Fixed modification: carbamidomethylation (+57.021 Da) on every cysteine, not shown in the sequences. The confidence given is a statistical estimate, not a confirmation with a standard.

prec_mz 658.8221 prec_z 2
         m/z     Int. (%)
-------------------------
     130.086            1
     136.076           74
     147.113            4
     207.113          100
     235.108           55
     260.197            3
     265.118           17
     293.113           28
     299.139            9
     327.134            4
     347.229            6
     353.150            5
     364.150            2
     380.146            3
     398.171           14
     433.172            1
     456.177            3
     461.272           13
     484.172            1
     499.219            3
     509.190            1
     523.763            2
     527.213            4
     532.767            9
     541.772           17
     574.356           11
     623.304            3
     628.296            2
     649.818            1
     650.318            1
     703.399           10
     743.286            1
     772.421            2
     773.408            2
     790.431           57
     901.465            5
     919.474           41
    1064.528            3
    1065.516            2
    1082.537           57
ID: AYYESEINSLK (almost certain, 99%)
Modifications: none; Precursor mass error: +0.0 ppm; Backbone bonds with an ion: 10 of 10; Neutral mass: 1315.630 Da
Peaks accounted for: 130.086 is y1-NH3; 136.076 is imm. Y; 147.113 is y1; 207.113 is a2; 235.108 is b2; 260.197 is y2; 265.118 is int. YE-CO; 293.113 is int. YE; 299.139 is int. YY-CO; 327.134 is int. YY; 347.229 is y3; 380.146 is int. YES; 398.171 is b3; 456.177 is int. YYE; 461.272 is y4; 499.219 is a4; 509.190 is int. YESE; 527.213 is b4; 532.767 is y9-H2O(2+); 541.772 is y9(2+); 574.356 is y5; 623.304 is y10(2+); 649.818 is precursor-H2O(2+); 650.318 is precursor-H2O(2+) isotope; 703.399 is y6; 743.286 is b6; 772.421 is y7-H2O; 773.408 is y7-NH3; 790.431 is y7; 901.465 is y8-H2O; 919.474 is y8; 1064.528 is y9-H2O; 1065.516 is y9-NH3; 1082.537 is y9

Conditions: The sample: run type: standard. How were the ions fragmented? By HCD. No biological sample was used; the peptides were synthesised.